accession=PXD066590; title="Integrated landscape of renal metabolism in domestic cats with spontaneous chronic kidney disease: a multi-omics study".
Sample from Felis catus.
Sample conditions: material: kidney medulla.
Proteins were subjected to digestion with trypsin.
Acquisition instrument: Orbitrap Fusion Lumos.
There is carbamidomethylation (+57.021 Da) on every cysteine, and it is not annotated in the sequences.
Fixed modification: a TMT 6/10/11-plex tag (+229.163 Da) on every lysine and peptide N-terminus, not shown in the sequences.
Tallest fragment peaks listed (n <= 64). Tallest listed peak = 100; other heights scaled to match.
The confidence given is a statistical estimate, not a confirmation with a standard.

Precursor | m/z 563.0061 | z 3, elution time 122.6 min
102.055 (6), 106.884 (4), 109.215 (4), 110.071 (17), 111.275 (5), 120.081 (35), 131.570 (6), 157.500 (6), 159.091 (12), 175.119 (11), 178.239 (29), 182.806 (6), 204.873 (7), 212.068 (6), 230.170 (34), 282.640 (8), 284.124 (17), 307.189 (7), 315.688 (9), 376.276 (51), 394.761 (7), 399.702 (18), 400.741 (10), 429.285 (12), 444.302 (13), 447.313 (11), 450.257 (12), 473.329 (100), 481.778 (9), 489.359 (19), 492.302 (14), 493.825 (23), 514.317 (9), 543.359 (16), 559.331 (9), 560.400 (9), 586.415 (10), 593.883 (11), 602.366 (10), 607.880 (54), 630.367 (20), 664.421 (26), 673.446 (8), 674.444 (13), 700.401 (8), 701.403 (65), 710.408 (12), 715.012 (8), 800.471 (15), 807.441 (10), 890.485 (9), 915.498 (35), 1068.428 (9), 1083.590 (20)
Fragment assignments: 102.055: immonium E, 230.170: tag ion, 376.276: y1+, 473.329: y2+, 559.331: b3+, 586.415: y3+, 630.367: b4+, 673.446: y4+, 701.403: b5+, 800.471: b6+, 915.498: b7+, 1083.590: b9-H2O+
Ranking:
- SLEAAVDVSLPK	near certain, 99%
PTMs: only the fixed ones | Elemental formula: C70[13C]8H133N15[15N]2O23 | Calculated mass: 1685.9969 Da | Error: -0.3 ppm | Intensity explained: 41% | Backbone bonds with an ion: 9 of 11 | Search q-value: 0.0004 | From protein: PDZ domain-containing protein (ALPK3, A0ABI7XKR1) | Taxon: Felis catus | Precursor neutral mass: 1685.996 Da